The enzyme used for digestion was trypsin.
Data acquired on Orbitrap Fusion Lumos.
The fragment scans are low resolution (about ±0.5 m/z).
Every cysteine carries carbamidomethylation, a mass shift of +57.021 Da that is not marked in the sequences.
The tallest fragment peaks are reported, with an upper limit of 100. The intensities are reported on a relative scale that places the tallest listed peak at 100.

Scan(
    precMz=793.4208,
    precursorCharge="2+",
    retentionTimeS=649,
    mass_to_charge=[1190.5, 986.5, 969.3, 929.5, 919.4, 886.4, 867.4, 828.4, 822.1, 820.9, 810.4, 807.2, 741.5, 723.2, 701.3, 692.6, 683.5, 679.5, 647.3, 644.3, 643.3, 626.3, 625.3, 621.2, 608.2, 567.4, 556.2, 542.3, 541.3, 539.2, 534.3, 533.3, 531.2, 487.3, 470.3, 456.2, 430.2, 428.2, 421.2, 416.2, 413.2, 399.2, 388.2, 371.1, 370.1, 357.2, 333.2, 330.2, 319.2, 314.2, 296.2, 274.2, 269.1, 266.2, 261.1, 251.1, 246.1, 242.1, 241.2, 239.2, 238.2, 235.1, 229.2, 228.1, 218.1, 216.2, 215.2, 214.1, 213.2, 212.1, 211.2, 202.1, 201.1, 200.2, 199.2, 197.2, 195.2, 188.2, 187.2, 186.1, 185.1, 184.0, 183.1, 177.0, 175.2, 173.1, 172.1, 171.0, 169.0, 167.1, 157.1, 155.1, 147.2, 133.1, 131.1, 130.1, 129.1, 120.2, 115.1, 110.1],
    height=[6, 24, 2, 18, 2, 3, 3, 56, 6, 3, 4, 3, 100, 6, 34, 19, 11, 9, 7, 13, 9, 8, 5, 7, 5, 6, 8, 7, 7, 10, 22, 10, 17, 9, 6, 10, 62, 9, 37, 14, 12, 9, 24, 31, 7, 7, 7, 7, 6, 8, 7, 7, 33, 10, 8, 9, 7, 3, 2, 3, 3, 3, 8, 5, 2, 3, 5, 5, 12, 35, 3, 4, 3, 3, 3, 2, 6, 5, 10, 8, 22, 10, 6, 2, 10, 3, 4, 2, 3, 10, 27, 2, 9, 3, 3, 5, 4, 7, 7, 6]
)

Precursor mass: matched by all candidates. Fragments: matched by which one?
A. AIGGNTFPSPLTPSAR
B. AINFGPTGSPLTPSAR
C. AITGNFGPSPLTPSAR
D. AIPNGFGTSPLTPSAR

D, which is AIPNGFGTSPLTPSAR. Series b and y, matched ions: 12 for A, 12 for B, 10 for C and 14 for D.

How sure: secure, 99%
What each peak is: y_1 (175.2); y_2 (246.1); y_3 (333.2); y_4 (430.2); y_5 (531.2); y_6 (644.3); y_7 (741.5); y_8 (828.4); y_9 (929.5); y_10 (986.5); y_12 (1190.5); y_14++ (701.3); b_2 (185.1); y_2-H2O (228.1); y_2-NH3 (229.2); y_4-NH3 (413.2); y_6-H2O (626.3); y_8-H2O (810.4); y_9-H2O++ (456.2); y_14-H2O++ (692.6); b_2-H2O (167.1); a_2 or y_1-H2O (157.1); imm. F (120.2)